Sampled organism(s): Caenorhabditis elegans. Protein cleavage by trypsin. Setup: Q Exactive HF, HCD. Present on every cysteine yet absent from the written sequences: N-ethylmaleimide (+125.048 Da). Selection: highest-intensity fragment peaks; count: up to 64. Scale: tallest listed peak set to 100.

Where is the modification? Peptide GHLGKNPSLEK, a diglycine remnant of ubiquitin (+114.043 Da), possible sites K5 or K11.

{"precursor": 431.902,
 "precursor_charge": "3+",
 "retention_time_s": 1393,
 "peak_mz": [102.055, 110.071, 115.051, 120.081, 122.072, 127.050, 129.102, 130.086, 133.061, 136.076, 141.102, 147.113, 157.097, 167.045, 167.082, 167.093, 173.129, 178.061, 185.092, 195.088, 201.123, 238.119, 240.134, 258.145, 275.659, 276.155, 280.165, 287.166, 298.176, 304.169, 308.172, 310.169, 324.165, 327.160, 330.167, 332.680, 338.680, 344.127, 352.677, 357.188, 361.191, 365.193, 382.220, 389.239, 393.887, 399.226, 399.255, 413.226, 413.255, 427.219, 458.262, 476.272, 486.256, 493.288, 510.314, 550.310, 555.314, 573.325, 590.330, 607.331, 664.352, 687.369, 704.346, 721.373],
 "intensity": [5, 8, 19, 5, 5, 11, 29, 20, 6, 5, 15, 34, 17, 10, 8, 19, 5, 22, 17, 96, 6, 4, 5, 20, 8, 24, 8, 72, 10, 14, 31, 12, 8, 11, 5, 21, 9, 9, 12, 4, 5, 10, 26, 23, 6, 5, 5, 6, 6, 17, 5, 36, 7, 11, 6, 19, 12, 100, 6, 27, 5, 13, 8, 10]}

It is on K5, making the peptide GHLGK[+114.0429]NPSLEK. Judged by y5++ at 287.166, y4 at 476.272 and y5 at 573.325, the fit is to K5 and not to K11.

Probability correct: 99%
Assigned peaks: 147.113 y1, 276.155 y2, 389.239 y3, 476.272 y4, 573.325 y5, 287.166 y5++, 687.369 y6, 550.310 y9++, 195.088 b2, 308.172 b3, 365.193 b4, 607.331 b5, 304.169 b5++, 721.373 b6, 361.191 b6++, 129.102 y1-H2O, 130.086 y1-NH3, 258.145 y2-H2O, 458.262 y4-H2O, 555.314 y5-H2O, 704.346 b6-NH3, 352.677 b6-NH3++, 167.093 a2, 157.097 internal-PS-CO, 167.082 internal-PS-H2O, 173.129 internal-SL-CO, 185.092 internal-PS, 201.123 internal-SL, 280.165 internal-PSL-H2O, 298.176 internal-PSL, 330.167 internal-SLE, 357.188 internal-K[+114.0429]N, 427.219 internal-PSLE, 102.055 immonium E, 110.071 immonium H